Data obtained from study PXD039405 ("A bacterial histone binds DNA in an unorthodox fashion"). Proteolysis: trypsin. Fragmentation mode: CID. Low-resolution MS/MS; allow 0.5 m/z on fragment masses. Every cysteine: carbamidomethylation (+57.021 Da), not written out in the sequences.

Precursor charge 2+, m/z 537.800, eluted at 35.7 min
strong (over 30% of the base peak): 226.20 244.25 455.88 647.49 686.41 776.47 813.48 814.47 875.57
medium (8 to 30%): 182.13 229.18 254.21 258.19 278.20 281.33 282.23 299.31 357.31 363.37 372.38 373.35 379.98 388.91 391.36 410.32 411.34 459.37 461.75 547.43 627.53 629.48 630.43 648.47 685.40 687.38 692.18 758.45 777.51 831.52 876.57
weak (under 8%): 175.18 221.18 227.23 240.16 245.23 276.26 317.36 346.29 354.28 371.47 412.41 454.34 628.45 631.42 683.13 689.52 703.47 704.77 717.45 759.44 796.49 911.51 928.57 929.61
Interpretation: QAVEQFKPK
Confidence in the match: 0.99
Share of listed intensity explained: 68%; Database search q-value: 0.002; Source protein: Pyridoxal phosphate-dependent aminotransferase (B9G79_07925, A0A1Z3N7P2); Measured neutral mass: 1073.585 Da
Marked peaks:
b2-18: 182.13
y2-18: 226.20
y2: 244.25
b3-18: 281.33
b3-17: 282.23
b3: 299.31
y3-18: 354.28
y3: 372.38
y3 M+1: 373.35
y6^2: 388.91
b4-18: 410.32
y5-18: 629.48
y5-17: 630.43
y5-17 M+1: 631.42
y5: 647.49
y5 M+1: 648.47
b6-18: 685.40
b6-17: 686.41
b6-17 M+1: 687.38
b6: 703.47
y6-18: 758.45
y6: 776.47
y6 M+1: 777.51
b7-18: 813.48
b7-18 M+1: 814.47
b7: 831.52
y7: 875.57
y7 M+1: 876.57
b8-17: 911.51